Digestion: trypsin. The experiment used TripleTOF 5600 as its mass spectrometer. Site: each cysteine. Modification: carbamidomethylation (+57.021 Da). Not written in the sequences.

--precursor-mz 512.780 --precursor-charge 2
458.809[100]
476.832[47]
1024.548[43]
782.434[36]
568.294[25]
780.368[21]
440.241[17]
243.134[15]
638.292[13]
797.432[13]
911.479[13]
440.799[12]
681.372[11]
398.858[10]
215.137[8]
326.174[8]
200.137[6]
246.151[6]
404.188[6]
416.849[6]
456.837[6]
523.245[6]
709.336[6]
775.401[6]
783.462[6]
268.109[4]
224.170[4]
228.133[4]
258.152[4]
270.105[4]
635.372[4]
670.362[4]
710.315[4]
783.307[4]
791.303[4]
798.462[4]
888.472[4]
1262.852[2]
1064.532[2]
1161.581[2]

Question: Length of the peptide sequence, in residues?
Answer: 9 residues.

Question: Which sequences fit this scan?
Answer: IETIQGHAR
Conf.: 0.99

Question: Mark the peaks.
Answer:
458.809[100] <n/a>
476.832[47] <n/a>
1024.548[43] <n/a>
782.434[36] <y7>
568.294[25] <y5>
780.368[21] <n/a>
440.241[17] <y4>
243.134[15] <b2>
638.292[13] <n/a>
797.432[13] <n/a>
911.479[13] <y8>
440.799[12] <n/a>
681.372[11] <y6>
398.858[10] <n/a>
215.137[8] <a2>
326.174[8] <b3-18>
200.137[6] <n/a>
246.151[6] <n/a>
404.188[6] <n/a>
416.849[6] <n/a>
456.837[6] <n/a>
523.245[6] <n/a>
709.336[6] <n/a>
775.401[6] <n/a>
783.462[6] <n/a>
268.109[4] <n/a>
224.170[4] <n/a>
228.133[4] <n/a>
258.152[4] <n/a>
270.105[4] <n/a>
635.372[4] <n/a>
670.362[4] <n/a>
710.315[4] <n/a>
783.307[4] <n/a>
791.303[4] <n/a>
798.462[4] <n/a>
888.472[4] <n/a>
1262.852[2] <n/a>
1064.532[2] <n/a>
1161.581[2] <n/a>

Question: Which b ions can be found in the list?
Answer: b2.

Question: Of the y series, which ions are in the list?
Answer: y4, y5, y6, y7 and y8.

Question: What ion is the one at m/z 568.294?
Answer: At m/z 568.294: y5, corresponding to the last 5 residues (QGHAR), charge 1+.

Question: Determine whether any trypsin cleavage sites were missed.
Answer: The peptide contains none.